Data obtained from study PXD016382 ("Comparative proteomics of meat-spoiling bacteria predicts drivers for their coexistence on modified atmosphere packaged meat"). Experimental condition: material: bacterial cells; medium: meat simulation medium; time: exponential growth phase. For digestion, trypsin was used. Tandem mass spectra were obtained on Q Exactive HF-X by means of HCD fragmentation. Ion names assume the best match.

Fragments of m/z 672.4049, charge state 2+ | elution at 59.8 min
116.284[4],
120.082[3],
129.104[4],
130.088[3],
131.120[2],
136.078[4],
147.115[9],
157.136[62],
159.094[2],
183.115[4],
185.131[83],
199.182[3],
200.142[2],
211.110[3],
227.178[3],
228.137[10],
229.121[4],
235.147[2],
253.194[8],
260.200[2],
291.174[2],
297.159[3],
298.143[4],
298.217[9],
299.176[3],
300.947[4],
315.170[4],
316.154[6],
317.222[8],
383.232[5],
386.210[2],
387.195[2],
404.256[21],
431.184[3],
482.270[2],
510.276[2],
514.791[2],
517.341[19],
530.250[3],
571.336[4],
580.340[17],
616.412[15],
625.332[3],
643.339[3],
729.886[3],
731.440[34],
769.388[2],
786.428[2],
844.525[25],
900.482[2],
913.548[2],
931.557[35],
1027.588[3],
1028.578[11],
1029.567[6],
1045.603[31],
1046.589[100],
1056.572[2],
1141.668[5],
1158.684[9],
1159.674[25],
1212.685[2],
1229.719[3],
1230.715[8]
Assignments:
| m/z | ion |
|---|---|
| 147.115 | y1 +K |
| 260.200 | y2 +L |
| 317.222 | y3 +G |
| 404.256 | y4 +S |
| 517.341 | y5 +L |
| 616.412 | y6 +V |
| 731.440 | y7 +D |
| 844.525 | y8 +L |
| 931.557 | y9 +S |
| 1046.589 | y10 +N[Deamidated] |
| 1159.674 | y11 +I |
| 580.340 | y11++ |
| 1230.715 | y12 +A |
| 185.131 | b2 +LA |
| 298.217 | b3 +I |
| 1027.588 | b10 |
| 129.104 | y1-H2O |
| 130.088 | y1-NH3 |
| 913.548 | y9-H2O |
| 1028.578 | y10-H2O |
| 1029.567 | y10-NH3 |
| 514.791 | y10-H2O++ |
| 1141.668 | y11-H2O |
| 571.336 | y11-H2O++ |
| 482.270 | b5-H2O |
| 157.136 | a2 |
| 229.121 | internal IN[Deamidated] |
| 298.143 | internal IN[Deamidated]S-H2O |
| 316.154 | internal IN[Deamidated]S |
| 387.195 | internal AIN[Deamidated]S |
| 431.184 | internal N[Deamidated]SLD |
Shortlist: {"LAIN[Deamidated]SLDVLSGLK": "98%"}
Calculated monoisotopic mass: 1342.7708 Da
Explained intensity: 79%
Precursor neutral mass: 1342.795 Da